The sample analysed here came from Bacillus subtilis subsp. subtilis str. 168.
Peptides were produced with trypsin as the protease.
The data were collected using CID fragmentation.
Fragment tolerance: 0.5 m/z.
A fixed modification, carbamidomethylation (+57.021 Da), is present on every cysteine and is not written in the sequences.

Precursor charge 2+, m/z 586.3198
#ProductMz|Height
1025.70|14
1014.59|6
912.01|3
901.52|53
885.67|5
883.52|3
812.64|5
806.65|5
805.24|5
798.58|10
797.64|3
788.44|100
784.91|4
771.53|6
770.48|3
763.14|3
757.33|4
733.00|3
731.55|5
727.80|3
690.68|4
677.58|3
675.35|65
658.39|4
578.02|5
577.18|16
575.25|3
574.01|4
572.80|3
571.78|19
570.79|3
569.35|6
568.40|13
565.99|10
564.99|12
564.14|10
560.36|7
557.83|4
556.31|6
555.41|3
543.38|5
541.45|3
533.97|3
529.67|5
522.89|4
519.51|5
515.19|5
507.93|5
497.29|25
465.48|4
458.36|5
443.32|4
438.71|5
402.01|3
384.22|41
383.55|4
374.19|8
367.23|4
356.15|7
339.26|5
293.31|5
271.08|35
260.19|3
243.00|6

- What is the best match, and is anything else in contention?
  [+43.0058]-NIILDDANLK - fairly high, 90%

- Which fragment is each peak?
  y2 260.19
b2 271.08
b3-NH3 367.23
y3 374.19
b3 384.22
b4 497.29
y5-NH3 543.38
y5 560.36
parent-H2O^2+ 577.18
y6-NH3 658.39
y6 675.35
y7 788.44
b7 798.58
y8-H2O 883.52
y8 901.52
y9 1014.59
b9 1025.70

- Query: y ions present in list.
  y2, y3, y5, y6, y7, y8 and y9.